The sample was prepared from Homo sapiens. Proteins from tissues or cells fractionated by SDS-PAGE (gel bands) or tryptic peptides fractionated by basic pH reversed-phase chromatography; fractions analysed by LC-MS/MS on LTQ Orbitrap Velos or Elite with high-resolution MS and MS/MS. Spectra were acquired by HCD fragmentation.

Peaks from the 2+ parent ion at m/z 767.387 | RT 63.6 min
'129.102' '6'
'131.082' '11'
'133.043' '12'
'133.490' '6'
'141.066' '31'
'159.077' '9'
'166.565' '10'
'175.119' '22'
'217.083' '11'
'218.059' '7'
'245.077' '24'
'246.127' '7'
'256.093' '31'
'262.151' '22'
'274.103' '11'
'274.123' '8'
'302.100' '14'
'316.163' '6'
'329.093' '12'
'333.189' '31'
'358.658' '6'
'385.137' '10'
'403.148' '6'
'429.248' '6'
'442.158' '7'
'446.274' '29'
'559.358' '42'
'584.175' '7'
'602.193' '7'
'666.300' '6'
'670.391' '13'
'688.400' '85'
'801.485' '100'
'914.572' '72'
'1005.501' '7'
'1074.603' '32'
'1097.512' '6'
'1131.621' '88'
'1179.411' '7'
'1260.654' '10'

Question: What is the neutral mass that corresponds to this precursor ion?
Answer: 1532.759 Da, the result of (m/z minus 1.00728) times 2.

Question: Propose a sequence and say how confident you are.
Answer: GTDEGC[Carbamidomethyl]LIEILASR
Conf.: confident

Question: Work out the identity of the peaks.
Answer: a(2) 131.082 | imm C(cam) 133.043 | b(2)-H2O 141.066 | b(2) 159.077 | y(1) 175.119 | int TD 217.083 | int GC[Carbamidomethyl] 218.059 | int DE 245.077 | int C[Carbamidomethyl]L-CO 246.127 | b(3)-H2O 256.093 | y(2) 262.151 | b(3) 274.103 | int C[Carbamidomethyl]L 274.123 | int DEG 302.100 | y(3)-NH3 316.163 | y(3) 333.189 | b(4)-H2O 385.137 | b(4) 403.148 | y(4)-NH3 429.248 | b(5)-H2O 442.158 | y(4) 446.274 | y(5) 559.358 | b(6)-H2O 602.193 | y(6)-H2O 670.391 | y(6) 688.400 | y(7) 801.485 | y(8) 914.572 | y(9) 1074.603 | y(10) 1131.621 | y(11) 1260.654

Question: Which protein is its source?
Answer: Annexin A4 (ANXA4, P09525), residues 103 to 116.

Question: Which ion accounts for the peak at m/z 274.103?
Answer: What appears at m/z 274.103 is b(3), namely the first 3 residues (GTD), charge 1+.